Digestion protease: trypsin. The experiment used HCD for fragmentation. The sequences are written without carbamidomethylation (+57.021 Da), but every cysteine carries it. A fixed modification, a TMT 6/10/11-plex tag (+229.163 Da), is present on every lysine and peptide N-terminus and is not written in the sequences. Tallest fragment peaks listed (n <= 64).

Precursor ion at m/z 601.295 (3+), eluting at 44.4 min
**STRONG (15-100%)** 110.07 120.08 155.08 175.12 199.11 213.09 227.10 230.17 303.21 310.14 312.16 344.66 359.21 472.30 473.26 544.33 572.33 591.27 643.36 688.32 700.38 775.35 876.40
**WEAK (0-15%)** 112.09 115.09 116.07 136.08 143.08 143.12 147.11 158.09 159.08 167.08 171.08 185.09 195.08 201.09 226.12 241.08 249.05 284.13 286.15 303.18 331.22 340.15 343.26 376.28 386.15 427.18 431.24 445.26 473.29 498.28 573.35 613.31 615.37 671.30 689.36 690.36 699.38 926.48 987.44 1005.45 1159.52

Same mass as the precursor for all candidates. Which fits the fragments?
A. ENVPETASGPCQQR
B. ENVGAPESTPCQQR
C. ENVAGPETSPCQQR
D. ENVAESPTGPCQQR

Selected: C, ENVAGPETSPCQQR.

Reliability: 0.99
Fragment ions: 112.09 imm R-NH3; 155.08 int. GP; 158.09 y1-NH3; 167.08 int. SP-H2O; 175.12 y1; 185.09 int. SP; 199.11 int. PE-CO; 226.12 int. AGP; 227.10 int. PE; 230.17 tag ion; 284.13 int. GPE; 286.15 y2-NH3; 303.18 y2; 331.22 a1; 344.66 y5^2; 359.21 b1; 386.15 int. PCQ; 431.24 y3; 445.26 a2; 473.26 b2; 544.33 a3; 572.33 b3; 591.27 y4; 615.37 a4; 643.36 b4; 671.30 y5-NH3; 688.32 y5; 700.38 b5; 775.35 y6; 876.40 y7; 926.48 b7; 987.44 y8-H2O; 1005.45 y8; 1159.52 y10